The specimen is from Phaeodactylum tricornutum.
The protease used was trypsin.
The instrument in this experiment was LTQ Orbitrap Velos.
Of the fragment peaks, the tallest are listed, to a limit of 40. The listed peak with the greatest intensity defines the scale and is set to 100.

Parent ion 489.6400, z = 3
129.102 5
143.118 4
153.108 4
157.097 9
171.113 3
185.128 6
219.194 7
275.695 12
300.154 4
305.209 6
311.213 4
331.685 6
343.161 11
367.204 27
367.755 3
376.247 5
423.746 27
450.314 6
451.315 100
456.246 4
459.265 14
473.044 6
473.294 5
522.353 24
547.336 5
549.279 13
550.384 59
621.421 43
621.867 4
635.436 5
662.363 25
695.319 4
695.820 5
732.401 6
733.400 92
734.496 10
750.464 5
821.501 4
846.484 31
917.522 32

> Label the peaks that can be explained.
[(451.315, "y1"), (550.384, "y2"), (275.695, "y2^2"), (621.421, "y3"), (311.213, "y3^2"), (367.755, "y4^2"), (549.279, "b2"), (662.363, "b3"), (733.400, "b4"), (846.484, "b5"), (917.522, "b6"), (143.118, "internal AV-CO"), (171.113, "internal AV"), (185.128, "internal LA"), (300.154, "internal DLA"), (305.209, "tag ion")]

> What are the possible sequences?
[+304.2054]-EDLALAVK[+304.2054]
Match confidence: 0.99

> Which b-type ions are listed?
b2, b3, b4, b5 and b6.

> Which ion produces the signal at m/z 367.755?
m/z 367.755 is assigned as y4^2, that is, the last 4 residues (LAVK), charge 2+.